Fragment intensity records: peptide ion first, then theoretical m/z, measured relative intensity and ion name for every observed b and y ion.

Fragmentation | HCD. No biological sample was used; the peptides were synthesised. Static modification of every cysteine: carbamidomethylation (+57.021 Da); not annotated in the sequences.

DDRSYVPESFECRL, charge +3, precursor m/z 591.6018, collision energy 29
132.102 5 y1
288.203 2 y2
362.676 5 y5++
368.667 2 b6++
387.162 2 b3
406.192 2 y6++
417.193 5 b7++
448.234 20 y3
474.194 3 b4
481.714 2 b8++
519.240 70 y8++
525.230 2 b9++
577.276 29 y4
637.258 51 b5
724.345 22 y5
736.326 100 b6
811.377 51 y6
940.419 16 y7
962.421 10 b8
1037.472 24 y8
1049.453 4 b9

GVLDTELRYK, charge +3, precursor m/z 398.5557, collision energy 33
147.113 100 y1
157.097 35 b2
310.176 9 y2
405.229 18 y6++
462.743 13 y7++
466.277 24 y3
519.285 9 y8++
579.361 85 y4
708.404 47 y5
809.452 75 y6
924.479 71 y7

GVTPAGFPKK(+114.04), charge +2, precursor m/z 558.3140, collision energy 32
157.097 28 b2
258.145 19 b3
261.156 14 y1
381.219 1 y6++
389.251 9 y2
426.235 1 b5
429.745 100 y7++
480.269 21 y8++
486.303 89 y3
529.803 2 y9++
633.372 13 y4
690.393 48 y5
761.430 44 y6
858.483 70 y7
959.531 5 y8

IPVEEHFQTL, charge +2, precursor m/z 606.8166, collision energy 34
132.102 54 y1
211.144 100 b2
233.150 91 y2
439.255 9 b4
490.745 15 b8++
508.277 9 y4
541.269 52 b9++
550.275 70 y9++
568.298 10 b5
645.336 34 y5
705.357 45 b6
774.378 11 y6
852.425 32 b7
903.421 79 y7
980.484 12 b8
1002.489 75 y8
1081.531 14 b9
1099.542 77 y9

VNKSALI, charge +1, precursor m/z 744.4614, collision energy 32
214.119 33 b2
245.186 9 y2
342.214 40 b3
429.246 62 b4
500.283 70 b5
531.350 67 y5
613.367 100 b6
645.393 16 y6

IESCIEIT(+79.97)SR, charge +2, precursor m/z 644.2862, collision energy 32
175.119 8 y1
243.134 100 b2
262.151 30 y2
330.166 11 b3
343.149 2 y5++
443.165 6 y3
479.707 5 y7++
490.197 12 b4
556.249 6 y4
603.281 2 b5
685.292 18 y5
798.376 23 y6
958.406 8 y7
1045.438 40 y8
1174.481 8 y9

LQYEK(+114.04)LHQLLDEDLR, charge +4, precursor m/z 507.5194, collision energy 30
175.119 19 y1
242.150 54 b2
288.203 75 y2
324.153 3 y5++
403.230 39 y3
405.213 4 b3
423.231 1 b9+++
513.772 7 b7++
532.273 35 y4
569.796 6 y9++
577.801 15 b8++
595.976 3 y13+++
626.338 5 y10++
634.343 22 b9++
638.662 1 y14+++
647.299 100 y5
690.885 3 b10++
747.407 4 y11++
748.399 8 b11++
760.384 8 y6
811.928 2 y12++
812.920 2 b12++
873.468 2 y7
1026.537 22 b7

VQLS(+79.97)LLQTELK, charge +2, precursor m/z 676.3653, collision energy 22
147.113 10 y1
228.134 95 b2
260.197 14 y2
341.218 26 b3
389.239 11 y3
490.287 29 y4
562.802 11 y9++
618.346 31 y5
621.301 6 b5
626.831 33 y10++
731.430 31 y6
734.385 6 b6
844.514 8 y7
862.443 9 b7
1011.512 44 y8
1124.596 100 y9
1205.618 6 b10

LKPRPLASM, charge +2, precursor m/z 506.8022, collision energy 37
150.058 9 y1
237.090 6 y2
242.186 3 b2
674.365 2 y6
705.477 1 b6
771.418 100 y7
776.514 3 b7
863.546 2 b8
899.513 2 y8

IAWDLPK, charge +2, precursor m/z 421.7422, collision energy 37
147.113 14 y1
185.128 8 b2
244.166 100 y2
357.250 13 y3
472.277 8 y4
486.235 2 b4
658.356 7 y5
729.393 7 y6

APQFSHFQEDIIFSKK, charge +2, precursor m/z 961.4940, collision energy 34
147.113 79 y1
169.097 26 b2
275.208 77 y2
297.156 47 b3
362.240 100 y3
444.224 19 b4
509.308 84 y4
594.259 77 b10++
622.392 51 y5
668.315 60 b6
813.420 33 y13++
815.383 37 b7
1072.485 23 b9
1107.604 44 y9
1187.512 98 b10
1254.673 60 y10
1300.596 65 b11
1391.732 47 y11
1413.680 53 b12
1478.764 40 y12

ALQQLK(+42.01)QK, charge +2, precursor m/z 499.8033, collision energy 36
147.113 21 y1
185.128 47 b2
275.171 38 y2
279.684 2 y4++
313.187 16 b3
441.246 6 b4
445.277 100 y3
554.330 3 b5
558.361 73 y4
686.420 44 y5
814.478 36 y6
927.562 2 y7

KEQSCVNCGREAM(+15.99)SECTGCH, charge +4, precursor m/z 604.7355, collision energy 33
156.077 96 y1
237.121 1 b4++
237.592 7 y4++
258.145 5 b2
316.107 25 y2
317.137 7 b5++
317.607 19 y5++
366.671 4 b6++
373.129 58 y3
382.129 1 y6++
386.203 14 b3
423.692 5 b7++
425.645 3 y7++
450.196 3 b11+++
473.235 14 b4
473.875 3 b12+++
474.177 66 y4
499.162 2 y8++
503.708 10 b8++
522.887 4 b13+++
551.897 2 b14+++
610.269 5 b10++
633.266 58 b5
634.207 100 y5
674.790 18 b11++
677.253 1 y11++
705.763 24 y12++
710.309 53 b12++
732.334 24 b6
754.288 8 b19+++
763.250 10 y6
783.827 42 b13++
785.779 27 y13++
827.343 28 b14++
842.800 31 y14++
846.377 8 b7
850.282 24 y7
891.864 15 b15++
997.317 1 y8